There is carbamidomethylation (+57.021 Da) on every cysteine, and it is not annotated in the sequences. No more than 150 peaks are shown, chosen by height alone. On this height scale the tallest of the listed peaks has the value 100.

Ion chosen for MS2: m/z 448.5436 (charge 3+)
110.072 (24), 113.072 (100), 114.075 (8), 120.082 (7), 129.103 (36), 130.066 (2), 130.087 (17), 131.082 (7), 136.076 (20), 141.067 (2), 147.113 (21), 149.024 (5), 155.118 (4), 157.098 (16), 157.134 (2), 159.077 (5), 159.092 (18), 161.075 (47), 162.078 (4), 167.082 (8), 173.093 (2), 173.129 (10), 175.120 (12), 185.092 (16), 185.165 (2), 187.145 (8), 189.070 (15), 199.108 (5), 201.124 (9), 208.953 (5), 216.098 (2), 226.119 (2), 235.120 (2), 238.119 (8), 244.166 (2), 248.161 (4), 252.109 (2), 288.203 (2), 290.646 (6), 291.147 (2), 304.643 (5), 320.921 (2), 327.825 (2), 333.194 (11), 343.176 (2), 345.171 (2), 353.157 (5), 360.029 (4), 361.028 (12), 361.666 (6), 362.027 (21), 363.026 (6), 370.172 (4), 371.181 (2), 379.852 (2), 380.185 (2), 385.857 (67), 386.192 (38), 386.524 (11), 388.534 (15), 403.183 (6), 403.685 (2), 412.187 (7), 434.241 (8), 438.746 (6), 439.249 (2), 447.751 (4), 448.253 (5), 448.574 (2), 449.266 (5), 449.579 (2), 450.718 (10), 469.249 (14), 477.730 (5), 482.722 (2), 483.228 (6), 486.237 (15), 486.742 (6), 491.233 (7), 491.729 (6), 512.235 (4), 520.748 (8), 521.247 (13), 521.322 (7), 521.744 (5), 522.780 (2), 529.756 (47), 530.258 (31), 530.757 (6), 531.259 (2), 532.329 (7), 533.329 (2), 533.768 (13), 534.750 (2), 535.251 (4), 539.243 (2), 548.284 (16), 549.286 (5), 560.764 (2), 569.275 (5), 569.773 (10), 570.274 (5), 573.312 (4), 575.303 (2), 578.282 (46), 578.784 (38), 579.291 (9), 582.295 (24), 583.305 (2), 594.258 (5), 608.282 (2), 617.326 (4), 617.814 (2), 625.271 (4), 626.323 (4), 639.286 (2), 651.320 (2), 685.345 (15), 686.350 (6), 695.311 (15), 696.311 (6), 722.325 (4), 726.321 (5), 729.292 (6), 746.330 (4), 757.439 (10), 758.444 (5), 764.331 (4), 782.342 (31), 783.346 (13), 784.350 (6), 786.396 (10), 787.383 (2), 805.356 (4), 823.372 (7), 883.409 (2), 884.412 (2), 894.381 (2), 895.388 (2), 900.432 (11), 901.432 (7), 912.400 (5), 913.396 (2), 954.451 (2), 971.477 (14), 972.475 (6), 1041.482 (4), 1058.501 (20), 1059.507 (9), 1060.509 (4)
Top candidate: GMPSANTHNTWK, confident, 99%
PTMs: none; Mass error: +0.1 ppm; Cleavages seen: 10 of 11; Protein: Stromal cell-derived factor 2-like protein 1 (SDF2L1, Q9HCN8); Location: 190-201; Observed mass: 1342.609 Da
Explained peaks: 110.07: imm(H), 129.10: y1-H2O, 130.09: y1-NH3, 147.11: y1, 159.09: imm(W), 161.08: a2, 162.08: a2 isotope, 189.07: b2, 333.19: y2, 343.18: y5++, 353.16: int(NTH), 370.17: int(PSAN), 385.86: y10+++, 386.19: y10+++ isotope, 386.52: y10+++ 2nd isotope, 434.24: y3, 450.72: y7++, 477.73: y8-NH3++, 486.24: y8++, 486.74: y8++ isotope, 520.75: y9-H2O++, 521.25: y9-NH3++, 521.74: y9-NH3++ isotope, 529.76: y9++, 530.26: y9++ isotope, 530.76: y9++ 2nd isotope, 531.26: y9++ 3rd isotope, 548.28: y4, 549.29: y4 isotope, 569.28: y10-H2O++, 569.77: y10-NH3++, 570.27: y10-NH3++ isotope, 578.28: y10++, 578.78: y10++ isotope, 608.28: int(PSANTH), 685.35: y5, 686.35: y5 isotope, 786.40: y6, 883.41: y7-NH3, 900.43: y7, 901.43: y7 isotope, 954.45: y8-NH3, 971.48: y8, 972.48: y8 isotope, 1041.48: y9-NH3, 1058.50: y9, 1059.51: y9 isotope, 1060.51: y9 2nd isotope

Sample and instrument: Material from Homo sapiens was analysed. The experiment used HCD for fragmentation.